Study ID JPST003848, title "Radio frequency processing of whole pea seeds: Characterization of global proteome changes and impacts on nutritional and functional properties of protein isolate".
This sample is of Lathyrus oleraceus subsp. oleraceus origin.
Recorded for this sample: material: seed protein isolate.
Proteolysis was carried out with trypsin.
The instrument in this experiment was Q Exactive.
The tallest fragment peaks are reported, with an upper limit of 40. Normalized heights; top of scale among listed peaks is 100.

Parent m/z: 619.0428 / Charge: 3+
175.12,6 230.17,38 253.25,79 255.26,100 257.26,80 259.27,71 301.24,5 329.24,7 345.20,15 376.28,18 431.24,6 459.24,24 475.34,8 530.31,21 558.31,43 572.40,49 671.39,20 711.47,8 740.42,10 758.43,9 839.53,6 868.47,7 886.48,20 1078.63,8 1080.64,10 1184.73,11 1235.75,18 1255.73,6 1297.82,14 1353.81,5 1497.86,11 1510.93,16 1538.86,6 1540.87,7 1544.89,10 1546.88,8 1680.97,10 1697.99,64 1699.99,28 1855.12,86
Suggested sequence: (+229.16)-DNVISQIQRPVK(+229.16)
Est. probability: 99%
Modified residues: a TMT 6/10/11-plex tag on the N-terminus and a TMT 6/10/11-plex tag on K12; Elemental formula: C76[13C]8H145N21[15N]2O23; Calculated monoisotopic mass: 1854.1093 Da; Matched intensity: 43%; Backbone bonds with an ion: 9 of 11; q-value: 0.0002; Observed mass: 1854.107 Da; Stretches of unproven order: I7-R9
Fragment matches:
mz,ion
230.17,tag ion
345.20,b1
376.28,y1
431.24,a2
459.24,b2
475.34,y2
530.31,a3
558.31,b3
572.40,y3
671.39,b4
711.47,y4-NH3
758.43,b5
839.53,y5-NH3
868.47,b6-H2O
886.48,b6
1184.73,y8
1297.82,y9
1510.93,y11
1855.12,parent